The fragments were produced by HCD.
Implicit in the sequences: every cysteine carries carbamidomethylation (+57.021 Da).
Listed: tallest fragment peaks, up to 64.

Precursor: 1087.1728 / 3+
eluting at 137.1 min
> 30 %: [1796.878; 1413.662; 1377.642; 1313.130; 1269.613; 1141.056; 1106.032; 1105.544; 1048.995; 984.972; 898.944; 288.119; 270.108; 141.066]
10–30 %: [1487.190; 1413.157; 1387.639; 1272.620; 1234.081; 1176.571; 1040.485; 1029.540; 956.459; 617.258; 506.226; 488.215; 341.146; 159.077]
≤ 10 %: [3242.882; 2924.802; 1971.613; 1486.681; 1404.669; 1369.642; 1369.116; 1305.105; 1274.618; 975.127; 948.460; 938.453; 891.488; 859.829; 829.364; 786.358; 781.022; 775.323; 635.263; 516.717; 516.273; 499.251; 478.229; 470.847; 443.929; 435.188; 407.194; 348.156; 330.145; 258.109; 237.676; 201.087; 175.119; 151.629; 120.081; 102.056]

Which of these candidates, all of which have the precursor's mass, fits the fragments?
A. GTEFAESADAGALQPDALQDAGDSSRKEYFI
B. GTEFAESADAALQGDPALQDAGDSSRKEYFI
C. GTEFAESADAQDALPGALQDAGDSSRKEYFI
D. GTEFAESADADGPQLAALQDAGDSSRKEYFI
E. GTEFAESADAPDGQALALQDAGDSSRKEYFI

Option B. A count of matched b and y ions gives 17 for A, 22 for B, 16 for C, 16 for D and 16 for E.

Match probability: 0.99
Ion assignments: {"y8": 1029.540, "y11": 1272.620, "y12": 1387.639, "y16": 1796.878, "y16++": 898.944, "y17++": 956.459, "y18++": 984.972, "y19++": 1048.995, "y20++": 1105.544, "y21++": 1141.056, "y22++": 1176.571, "y23++": 1234.081, "y24++": 1269.613, "y25++": 1313.130, "y26++": 1377.642, "y27++": 1413.157, "y28++": 1486.681, "b2": 159.077, "b3": 288.119, "b4": 435.188, "b5": 506.226, "b6": 635.263, "y12-H2O": 1369.642, "y19-NH3++": 1040.485, "y26-NH3++": 1369.116, "y27-NH3++": 1404.669, "b2-H2O": 141.066, "b3-H2O": 270.108, "b5-H2O": 488.215, "b6-H2O": 617.258, "b8-H2O": 775.323, "a4": 407.194, "a5": 478.229, "AE internal": 201.087, "ADA internal": 258.109, "EFA-H2O internal": 330.145, "GDPA internal": 341.146, "EFA internal": 348.156, "imm(E)": 102.056, "imm(F)": 120.081, "y27++ 13C": 1413.662, "y28++ 13C": 1487.190}